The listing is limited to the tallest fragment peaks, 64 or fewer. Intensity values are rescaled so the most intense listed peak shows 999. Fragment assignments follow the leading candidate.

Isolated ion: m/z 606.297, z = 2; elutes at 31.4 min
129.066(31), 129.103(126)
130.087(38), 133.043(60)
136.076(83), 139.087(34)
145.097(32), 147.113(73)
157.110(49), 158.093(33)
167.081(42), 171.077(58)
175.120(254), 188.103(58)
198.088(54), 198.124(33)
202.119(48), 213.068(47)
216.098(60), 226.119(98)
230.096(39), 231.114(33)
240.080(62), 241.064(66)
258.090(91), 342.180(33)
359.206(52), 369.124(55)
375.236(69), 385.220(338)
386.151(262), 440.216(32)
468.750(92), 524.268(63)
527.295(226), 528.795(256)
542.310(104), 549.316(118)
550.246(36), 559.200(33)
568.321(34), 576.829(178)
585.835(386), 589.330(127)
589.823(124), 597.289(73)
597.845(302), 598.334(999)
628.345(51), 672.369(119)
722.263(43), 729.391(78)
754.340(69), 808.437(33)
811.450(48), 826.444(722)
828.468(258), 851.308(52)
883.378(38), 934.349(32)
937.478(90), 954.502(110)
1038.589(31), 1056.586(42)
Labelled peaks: 175.120 -> y1, 359.206 -> y3, 527.295 -> y5, 628.345 -> y6, 729.391 -> y7, 826.444 -> y8, 954.502 -> y9, 258.090 -> b2, 386.151 -> b3, 157.110 -> y1-H2O, 158.093 -> y1-NH3, 342.180 -> y3-NH3, 808.437 -> y8-H2O, 937.478 -> y9-NH3, 468.750 -> y9-H2O^2+, 240.080 -> b2-H2O, 369.124 -> b3-NH3, 133.043 -> a1, 230.096 -> a2, 597.289 -> precursor-H2O^2+
Assignment: C(cam)PQPTTPAPSR, 99%
Chemical formula: C50H82N16O17S | Monoisotopic mass: 1210.5765 Da | Explained intensity: 33% | Bond coverage: 7 of 10 | Measured neutral mass: 1210.579 Da | Stretches of unproven order: C1-P2, P7-A8, P9-S10
Probable co-eluting peptide: RLDRPAESLR, 2+, precursor 606.84. Ions: 375.236 -> y3, 385.220 -> b3, 672.369 -> y6, 828.468 -> y7, 1056.586 -> y9

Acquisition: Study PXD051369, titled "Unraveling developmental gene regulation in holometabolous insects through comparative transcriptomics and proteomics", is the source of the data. This one is from Bombyx mori. Sample details: material: whole animal; time: pupa, day 3 post-pupation; stage: pupa. Proteins were digested with trypsin. Fragmentation by HCD; spectra measured on Orbitrap Exploris 480.